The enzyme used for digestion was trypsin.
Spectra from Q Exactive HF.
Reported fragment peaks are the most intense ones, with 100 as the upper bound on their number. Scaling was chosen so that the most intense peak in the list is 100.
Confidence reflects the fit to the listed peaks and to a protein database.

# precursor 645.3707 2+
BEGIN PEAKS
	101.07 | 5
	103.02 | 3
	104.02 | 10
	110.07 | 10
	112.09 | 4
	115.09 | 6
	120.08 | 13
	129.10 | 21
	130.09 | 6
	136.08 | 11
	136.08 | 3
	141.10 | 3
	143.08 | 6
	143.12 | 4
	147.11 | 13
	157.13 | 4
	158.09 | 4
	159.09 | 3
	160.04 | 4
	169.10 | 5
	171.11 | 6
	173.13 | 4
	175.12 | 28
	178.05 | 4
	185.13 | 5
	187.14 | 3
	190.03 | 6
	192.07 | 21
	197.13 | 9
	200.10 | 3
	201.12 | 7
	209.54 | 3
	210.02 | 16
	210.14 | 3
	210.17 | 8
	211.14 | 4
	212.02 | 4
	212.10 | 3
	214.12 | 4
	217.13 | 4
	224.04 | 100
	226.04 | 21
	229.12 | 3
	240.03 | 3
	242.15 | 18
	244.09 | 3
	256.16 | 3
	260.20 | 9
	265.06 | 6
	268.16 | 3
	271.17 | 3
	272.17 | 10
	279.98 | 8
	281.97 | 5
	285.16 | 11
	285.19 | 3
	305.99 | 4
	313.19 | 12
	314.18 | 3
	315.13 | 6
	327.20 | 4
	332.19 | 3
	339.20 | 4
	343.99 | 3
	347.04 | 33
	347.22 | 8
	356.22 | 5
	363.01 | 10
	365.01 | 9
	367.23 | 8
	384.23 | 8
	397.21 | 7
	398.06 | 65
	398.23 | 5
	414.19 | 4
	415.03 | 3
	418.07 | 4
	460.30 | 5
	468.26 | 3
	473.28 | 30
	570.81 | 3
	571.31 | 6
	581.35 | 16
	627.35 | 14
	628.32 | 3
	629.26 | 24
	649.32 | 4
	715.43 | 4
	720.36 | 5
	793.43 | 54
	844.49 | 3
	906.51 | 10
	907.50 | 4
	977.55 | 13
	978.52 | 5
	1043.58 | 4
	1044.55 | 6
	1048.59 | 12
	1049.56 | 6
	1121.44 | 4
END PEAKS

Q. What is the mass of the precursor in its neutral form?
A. Using (m/z − 1.00728) × 2, the mass is 1288.727 Da.

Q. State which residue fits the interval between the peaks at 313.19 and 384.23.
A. The spacing of 71.04 matches alanine (A), whose residue mass is 71.04.

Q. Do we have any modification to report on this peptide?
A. No reportable modification.

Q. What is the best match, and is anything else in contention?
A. AAVAALPDLHGVR (confidence 0.99)

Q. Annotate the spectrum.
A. 110.07 = Imm-H | 112.09 = Imm-R-NH3 | 115.09 = a2 | 143.08 = b2 | 158.09 = y1-NH3 | 175.12 = y1 | 242.15 = b3 | 256.16 = AAL internal | 313.19 = b4 | 314.18 = y3-NH3 | 356.22 = a5 | 384.23 = b5 | 397.21 = y7 2+ | 468.26 = y4 | 581.35 = y5 | 793.43 = y7 | 906.51 = y8 | 977.55 = y9 | 1048.59 = y10

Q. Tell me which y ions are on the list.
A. y1, y4, y5, y7, y8, y9 and y10.

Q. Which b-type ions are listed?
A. b2, b3, b4 and b5.